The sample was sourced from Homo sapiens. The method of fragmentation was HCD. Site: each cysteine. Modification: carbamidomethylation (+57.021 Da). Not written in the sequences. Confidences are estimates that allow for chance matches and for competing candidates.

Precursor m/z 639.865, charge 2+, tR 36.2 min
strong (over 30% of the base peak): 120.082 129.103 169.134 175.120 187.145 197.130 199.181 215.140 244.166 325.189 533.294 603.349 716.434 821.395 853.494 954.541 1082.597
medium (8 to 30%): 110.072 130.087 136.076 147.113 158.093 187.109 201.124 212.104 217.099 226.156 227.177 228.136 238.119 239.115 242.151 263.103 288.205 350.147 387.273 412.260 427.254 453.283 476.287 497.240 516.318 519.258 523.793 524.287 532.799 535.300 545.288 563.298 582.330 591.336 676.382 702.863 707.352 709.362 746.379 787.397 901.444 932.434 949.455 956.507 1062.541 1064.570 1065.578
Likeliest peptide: PVQTHISEVIR
How sure: 99%
Modified residues: none
Chemical formula: C56H95N17O17
Intensity explained: 57%
Species: Homo sapiens
Order not shown by the fragments: none
Annotated peaks:
175.120: y1 +R
288.205: y2 +I
387.273: y3 +V
516.318: y4 +E
603.349: y5 +S
716.434: y6 +I
853.494: y7 +H
427.254: y7 2+
954.541: y8 +T
1082.597: y9 +Q
591.336: y10 2+ +V
197.130: b2 +PV
325.189: b3 +Q
563.298: b5 +TH
676.382: b6 +I
158.093: y1-NH3
1065.578: y9-NH3
532.799: y9-H2O 2+
533.294: y9-NH3 2+
582.330: y10-H2O 2+
545.288: b5-H2O
169.134: a2
535.300: a5
201.124: IS internal
228.136: VQ internal
239.115: TH internal
110.072: Imm-H